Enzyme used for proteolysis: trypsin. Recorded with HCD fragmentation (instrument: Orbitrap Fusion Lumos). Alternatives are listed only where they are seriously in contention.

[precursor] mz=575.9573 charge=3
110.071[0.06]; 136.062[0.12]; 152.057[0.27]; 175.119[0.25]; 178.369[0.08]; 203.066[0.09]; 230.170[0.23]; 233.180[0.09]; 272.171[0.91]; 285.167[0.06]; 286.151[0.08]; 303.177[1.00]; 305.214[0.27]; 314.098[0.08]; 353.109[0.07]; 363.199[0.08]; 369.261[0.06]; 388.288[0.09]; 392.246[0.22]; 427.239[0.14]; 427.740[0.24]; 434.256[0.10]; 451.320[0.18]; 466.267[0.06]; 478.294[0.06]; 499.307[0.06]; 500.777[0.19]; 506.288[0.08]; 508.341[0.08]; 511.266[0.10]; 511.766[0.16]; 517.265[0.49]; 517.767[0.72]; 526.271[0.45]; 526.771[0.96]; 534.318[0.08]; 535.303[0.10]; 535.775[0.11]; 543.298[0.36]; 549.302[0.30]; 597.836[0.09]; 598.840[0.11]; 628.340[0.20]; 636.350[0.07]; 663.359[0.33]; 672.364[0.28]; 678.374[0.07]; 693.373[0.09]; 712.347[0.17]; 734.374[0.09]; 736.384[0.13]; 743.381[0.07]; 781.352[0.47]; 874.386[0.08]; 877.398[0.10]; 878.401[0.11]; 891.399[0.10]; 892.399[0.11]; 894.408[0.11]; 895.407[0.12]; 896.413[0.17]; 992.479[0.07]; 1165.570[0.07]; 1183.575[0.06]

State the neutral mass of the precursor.
The calculation (m/z − 1.00728) × 3 returns 1724.850 Da.

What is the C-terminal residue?
Arginine [R].

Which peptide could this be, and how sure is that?
[TMTpro]-AASSGPRS[Phospho]PLDQR
Est. probability: 99%
Not ruled out: none

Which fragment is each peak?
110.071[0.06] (unassigned); 136.062[0.12] (unassigned); 152.057[0.27] (unassigned); 175.119[0.25] (y1); 178.369[0.08] (unassigned); 203.066[0.09] (unassigned); 230.170[0.23] (unassigned); 233.180[0.09] (unassigned); 272.171[0.91] (unassigned); 285.167[0.06] (y2-H2O); 286.151[0.08] (y2-NH3); 303.177[1.00] (y2); 305.214[0.27] (whole tag); 314.098[0.08] (unassigned); 353.109[0.07] (unassigned); 363.199[0.08] (unassigned); 369.261[0.06] (unassigned); 388.288[0.09] (unassigned); 392.246[0.22] (unassigned); 427.239[0.14] (y7-H3PO4++); 427.740[0.24] (unassigned); 434.256[0.10] (unassigned); 451.320[0.18] (unassigned); 466.267[0.06] (b7++); 478.294[0.06] (unassigned); 499.307[0.06] (unassigned); 500.777[0.19] (b8-H3PO4++); 506.288[0.08] (unassigned); 508.341[0.08] (unassigned); 511.266[0.10] (unassigned); 511.766[0.16] (unassigned); 517.265[0.49] (unassigned); 517.767[0.72] (unassigned); 526.271[0.45] (unassigned); 526.771[0.96] (unassigned); 534.318[0.08] (b3); 535.303[0.10] (unassigned); 535.775[0.11] (unassigned); 543.298[0.36] (prec-H3PO4+++); 549.302[0.30] (b9-H3PO4++); 597.836[0.09] (unassigned); 598.840[0.11] (unassigned); 628.340[0.20] (y5); 636.350[0.07] (unassigned); 663.359[0.33] (b11-H3PO4++); 672.364[0.28] (unassigned); 678.374[0.07] (b5); 693.373[0.09] (unassigned); 712.347[0.17] (b11++); 734.374[0.09] (unassigned); 736.384[0.13] (unassigned); 743.381[0.07] (unassigned); 781.352[0.47] (unassigned); 874.386[0.08] (unassigned); 877.398[0.10] (unassigned); 878.401[0.11] (unassigned); 891.399[0.10] (unassigned); 892.399[0.11] (unassigned); 894.408[0.11] (unassigned); 895.407[0.12] (unassigned); 896.413[0.17] (unassigned); 992.479[0.07] (unassigned); 1165.570[0.07] (unassigned); 1183.575[0.06] (unassigned)

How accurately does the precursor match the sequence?
The error is -1.8 ppm, given a calculated m/z of 575.9583.

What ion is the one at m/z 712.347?
m/z 712.347 represents b11++, namely the first 11 residues (AASSGPRSPLD), charge 2+.

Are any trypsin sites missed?
The enzyme failed to cut after R7, giving a count of 1.